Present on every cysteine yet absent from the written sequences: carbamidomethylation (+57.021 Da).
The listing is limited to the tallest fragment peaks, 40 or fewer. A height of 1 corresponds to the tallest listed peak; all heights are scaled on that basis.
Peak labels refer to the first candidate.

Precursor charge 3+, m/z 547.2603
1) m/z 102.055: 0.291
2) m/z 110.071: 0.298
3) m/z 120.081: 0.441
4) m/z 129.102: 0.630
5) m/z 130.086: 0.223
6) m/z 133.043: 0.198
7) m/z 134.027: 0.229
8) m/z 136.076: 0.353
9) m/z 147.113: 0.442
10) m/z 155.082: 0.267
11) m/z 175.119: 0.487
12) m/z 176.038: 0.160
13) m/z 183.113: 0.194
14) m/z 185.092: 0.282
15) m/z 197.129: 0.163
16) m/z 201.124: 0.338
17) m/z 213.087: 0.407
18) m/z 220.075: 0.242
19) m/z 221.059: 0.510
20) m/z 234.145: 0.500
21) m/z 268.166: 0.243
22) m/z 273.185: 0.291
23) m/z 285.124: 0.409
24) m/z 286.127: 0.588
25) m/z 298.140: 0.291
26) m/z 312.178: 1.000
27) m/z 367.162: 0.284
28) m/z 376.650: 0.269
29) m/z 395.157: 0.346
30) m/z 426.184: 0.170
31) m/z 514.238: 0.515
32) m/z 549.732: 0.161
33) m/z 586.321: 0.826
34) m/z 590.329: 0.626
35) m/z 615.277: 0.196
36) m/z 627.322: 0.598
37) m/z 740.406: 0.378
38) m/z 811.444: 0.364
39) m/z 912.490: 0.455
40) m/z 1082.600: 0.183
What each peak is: 175.119 y1+, 312.178 y2+, 615.277 y10++, 183.113 b2+, 298.140 b3+, 549.732 y9-H2O++, 102.055 E immonium, 110.071 H immonium, 120.081 F immonium, 133.043 C(cam) immonium
Peptide candidates: {"[+26.0157]-VGDLLEFSCHSGHR": 0.40, "other": 0.60}
Neutral mass: 1638.759 Da

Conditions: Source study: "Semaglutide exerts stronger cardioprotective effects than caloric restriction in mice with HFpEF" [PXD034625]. The sample was prepared from Mus musculus. Sample details: material: blood plasma. Protease for the digest: trypsin. The technique used to fragment the peptides was HCD.